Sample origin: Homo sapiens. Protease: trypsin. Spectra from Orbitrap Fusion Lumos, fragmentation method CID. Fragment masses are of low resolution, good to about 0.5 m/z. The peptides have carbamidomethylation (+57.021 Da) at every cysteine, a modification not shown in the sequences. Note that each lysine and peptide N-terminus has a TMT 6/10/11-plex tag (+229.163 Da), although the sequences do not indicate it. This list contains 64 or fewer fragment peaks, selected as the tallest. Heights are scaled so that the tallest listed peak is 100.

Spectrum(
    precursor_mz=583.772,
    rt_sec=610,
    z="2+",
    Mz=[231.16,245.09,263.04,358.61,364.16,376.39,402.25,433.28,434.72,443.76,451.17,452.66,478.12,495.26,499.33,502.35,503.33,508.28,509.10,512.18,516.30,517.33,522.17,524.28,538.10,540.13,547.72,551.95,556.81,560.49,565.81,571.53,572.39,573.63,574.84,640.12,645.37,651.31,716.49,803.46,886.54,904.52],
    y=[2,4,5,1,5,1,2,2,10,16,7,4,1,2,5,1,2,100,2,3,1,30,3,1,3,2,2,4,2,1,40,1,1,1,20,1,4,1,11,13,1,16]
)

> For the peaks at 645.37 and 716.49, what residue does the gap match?
A residue mass of 71.04, that of alanine (A), matches the observed gap of 71.12.

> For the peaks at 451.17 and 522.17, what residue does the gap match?
The two peaks differ by 71.00; this matches alanine (A), residue mass 71.04.

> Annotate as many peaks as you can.
245.09 y2-18, 263.04 y2, 364.16 y3, 451.17 y4, 499.33 b3-17, 522.17 y5, 574.84 precursor-18^2, 645.37 b4, 716.49 b5, 803.46 b6, 904.52 b7

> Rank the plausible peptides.
ASQEASTED - 0.99

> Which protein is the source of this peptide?
Phosphatidylinositol 3,4,5-trisphosphate-dependent Rac exchanger 1 protein (PREX1, Q8TCU6), residues 800 to 808.

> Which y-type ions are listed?
y2, y3, y4 and y5.

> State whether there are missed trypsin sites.
None.